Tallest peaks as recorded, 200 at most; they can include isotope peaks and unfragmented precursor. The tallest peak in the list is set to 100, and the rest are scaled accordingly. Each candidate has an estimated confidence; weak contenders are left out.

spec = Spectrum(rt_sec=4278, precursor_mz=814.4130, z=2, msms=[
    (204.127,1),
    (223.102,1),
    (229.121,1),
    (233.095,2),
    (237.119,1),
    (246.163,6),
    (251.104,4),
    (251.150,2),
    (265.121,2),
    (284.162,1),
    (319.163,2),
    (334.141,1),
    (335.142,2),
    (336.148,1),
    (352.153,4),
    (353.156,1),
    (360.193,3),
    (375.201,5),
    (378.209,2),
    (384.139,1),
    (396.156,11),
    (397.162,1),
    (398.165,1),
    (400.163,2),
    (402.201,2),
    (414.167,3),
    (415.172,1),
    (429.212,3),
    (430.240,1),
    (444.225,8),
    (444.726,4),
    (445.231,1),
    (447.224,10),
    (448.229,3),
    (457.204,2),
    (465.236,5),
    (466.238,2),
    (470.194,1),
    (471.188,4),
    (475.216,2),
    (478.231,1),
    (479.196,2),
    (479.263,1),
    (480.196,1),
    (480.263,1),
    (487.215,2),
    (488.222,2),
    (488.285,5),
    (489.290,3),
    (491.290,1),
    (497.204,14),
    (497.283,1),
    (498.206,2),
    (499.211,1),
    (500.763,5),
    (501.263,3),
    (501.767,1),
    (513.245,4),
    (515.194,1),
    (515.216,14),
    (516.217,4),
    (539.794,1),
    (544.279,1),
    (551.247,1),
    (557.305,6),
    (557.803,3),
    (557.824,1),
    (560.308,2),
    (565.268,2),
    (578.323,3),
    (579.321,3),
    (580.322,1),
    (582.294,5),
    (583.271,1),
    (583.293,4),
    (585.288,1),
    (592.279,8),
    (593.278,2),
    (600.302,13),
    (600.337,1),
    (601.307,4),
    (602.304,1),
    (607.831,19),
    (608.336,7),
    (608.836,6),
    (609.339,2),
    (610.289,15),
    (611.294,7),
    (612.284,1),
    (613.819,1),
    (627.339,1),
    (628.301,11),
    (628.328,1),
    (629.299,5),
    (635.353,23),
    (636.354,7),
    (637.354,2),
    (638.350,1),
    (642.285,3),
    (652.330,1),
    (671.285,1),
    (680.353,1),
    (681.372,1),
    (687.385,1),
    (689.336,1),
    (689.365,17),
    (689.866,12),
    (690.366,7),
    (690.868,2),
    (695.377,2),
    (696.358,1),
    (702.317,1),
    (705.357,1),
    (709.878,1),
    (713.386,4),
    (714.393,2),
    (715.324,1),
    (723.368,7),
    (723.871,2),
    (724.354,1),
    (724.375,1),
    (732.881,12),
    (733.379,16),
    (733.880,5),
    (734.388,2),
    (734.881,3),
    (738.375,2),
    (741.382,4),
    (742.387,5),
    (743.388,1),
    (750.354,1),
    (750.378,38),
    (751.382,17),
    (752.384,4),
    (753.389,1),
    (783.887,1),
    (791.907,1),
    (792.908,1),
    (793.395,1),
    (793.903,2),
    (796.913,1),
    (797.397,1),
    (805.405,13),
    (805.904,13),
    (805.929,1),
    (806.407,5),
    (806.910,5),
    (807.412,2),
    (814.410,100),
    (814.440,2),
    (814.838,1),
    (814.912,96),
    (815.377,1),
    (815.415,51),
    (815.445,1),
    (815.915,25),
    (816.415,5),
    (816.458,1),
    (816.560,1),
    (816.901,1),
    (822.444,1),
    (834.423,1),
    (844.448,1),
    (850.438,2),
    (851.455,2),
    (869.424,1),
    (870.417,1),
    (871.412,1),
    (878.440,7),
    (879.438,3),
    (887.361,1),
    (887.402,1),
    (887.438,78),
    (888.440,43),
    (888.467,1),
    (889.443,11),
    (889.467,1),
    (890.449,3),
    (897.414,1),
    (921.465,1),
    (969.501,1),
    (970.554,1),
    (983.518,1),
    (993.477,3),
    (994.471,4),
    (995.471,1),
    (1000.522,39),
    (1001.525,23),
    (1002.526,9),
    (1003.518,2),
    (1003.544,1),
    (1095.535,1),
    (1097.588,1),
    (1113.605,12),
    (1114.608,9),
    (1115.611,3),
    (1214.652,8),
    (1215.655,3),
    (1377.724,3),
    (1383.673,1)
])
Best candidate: YSYTLIHDFLEAR
Match confidence: high
PTMs: none
Precursor error: +4.4 ppm
Backbone bonds with an ion: 10 of 12
Neutral mass: 1626.811 Da
Fragment assignments: 233.095 b2-H2O | 251.104 b2 | 251.150 int(IH) | 265.121 int(YT) | 334.141 int(SYT-H2O) | 352.153 int(SYT) | 353.156 int(SYT)+i | 375.201 y3 | 396.156 b3-H2O | 397.162 b3-H2O+i | 400.163 int(HDF) | 414.167 b3 | 415.172 b3+i | 444.225 y7(2+) | 444.726 y7(2+)+i | 445.231 y7(2+)+2i | 465.236 int(SYTL) | 466.238 int(SYTL)+i | 479.263 int(LIHD) | 488.285 y4 | 489.290 y4+i | 491.290 int(YTLI) | 497.204 b4-H2O | 498.206 b4-H2O+i | 499.211 b4-H2O+2i | 500.763 y8(2+) | 501.263 y8(2+)+i | 501.767 y8(2+)+2i | 513.245 int(IHDF) | 515.216 b4 | 516.217 b4+i | 557.305 y9(2+) | 557.803 y9(2+)+i | 600.302 a5 | 601.307 a5+i | 607.831 y10(2+) | 608.336 y10(2+)+i | 608.836 y10(2+)+2i | 609.339 y10(2+)+3i | 610.289 b5-H2O | 611.294 b5-H2O+i | 628.301 b5 | 629.299 b5+i | 635.353 y5 | 636.354 y5+i | 637.354 y5+2i | 680.353 y11-H2O(2+) | 689.365 y11(2+) | 689.866 y11(2+)+i | 690.366 y11(2+)+2i | 690.868 y11(2+)+3i | 713.386 a6 | 714.393 a6+i | 723.368 b6-H2O | 724.354 y12-NH3(2+) | 724.375 b6-H2O+i | 732.881 y12(2+) | 733.379 y12(2+)+i | 733.880 y12(2+)+2i | 734.388 y12(2+)+3i | 741.382 b6 | 750.378 y6 | 751.382 y6+i | 752.384 y6+2i | 753.389 y6+3i | 805.405 prec-H2O(2+) | 805.904 prec-H2O(2+)+i | 806.407 prec-H2O(2+)+2i | 806.910 prec-H2O(2+)+3i | 814.410 prec(2+) | 814.912 prec(2+)+i | 815.415 prec(2+)+2i | 815.915 prec(2+)+3i | 869.424 y7-H2O | 878.440 b7 | 879.438 b7+i | 887.438 y7 | 888.440 y7+i | 889.443 y7+2i | 890.449 y7+3i | 993.477 b8 | 1000.522 y8 | 1001.525 y8+i | 1002.526 y8+2i | 1113.605 y9 | 1114.608 y9+i | 1115.611 y9+2i | 1214.652 y10 | 1215.655 y10+i | 1377.724 y11

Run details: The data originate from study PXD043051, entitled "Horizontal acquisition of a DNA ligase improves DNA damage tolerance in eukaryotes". Organism: Adineta vaga. The protease here was trypsin. Instrument | timsTOF Pro.